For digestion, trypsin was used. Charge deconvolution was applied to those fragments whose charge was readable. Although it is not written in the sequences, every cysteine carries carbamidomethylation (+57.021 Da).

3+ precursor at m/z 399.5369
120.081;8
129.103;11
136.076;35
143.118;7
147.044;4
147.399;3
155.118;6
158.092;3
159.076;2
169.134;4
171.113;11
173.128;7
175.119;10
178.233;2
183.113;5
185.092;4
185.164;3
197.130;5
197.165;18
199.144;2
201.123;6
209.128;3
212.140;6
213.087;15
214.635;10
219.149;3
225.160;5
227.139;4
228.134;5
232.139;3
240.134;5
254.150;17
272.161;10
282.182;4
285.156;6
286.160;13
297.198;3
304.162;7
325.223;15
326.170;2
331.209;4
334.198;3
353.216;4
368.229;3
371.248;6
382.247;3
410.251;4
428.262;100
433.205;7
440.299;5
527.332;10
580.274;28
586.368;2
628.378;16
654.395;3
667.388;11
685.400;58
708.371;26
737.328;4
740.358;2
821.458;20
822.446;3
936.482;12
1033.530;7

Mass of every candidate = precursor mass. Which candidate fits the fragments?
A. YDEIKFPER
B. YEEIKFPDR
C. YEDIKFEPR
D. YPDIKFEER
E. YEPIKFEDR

D. Matches among the b and y ions: 3 for A, 2 for B, 2 for C, 8 for D and 2 for E.

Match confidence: almost certain
Peak labels: F immonium = 120.081 | Y immonium = 136.076 | y(1)-NH3 = 158.092 | y(1) = 175.119 | y(2) = 304.162 | internal PDI = 326.170 | y(3) = 433.205 | y(4) = 580.274 | y(5) = 708.371 | y(6) = 821.458 | y(7) = 936.482 | y(8) = 1033.530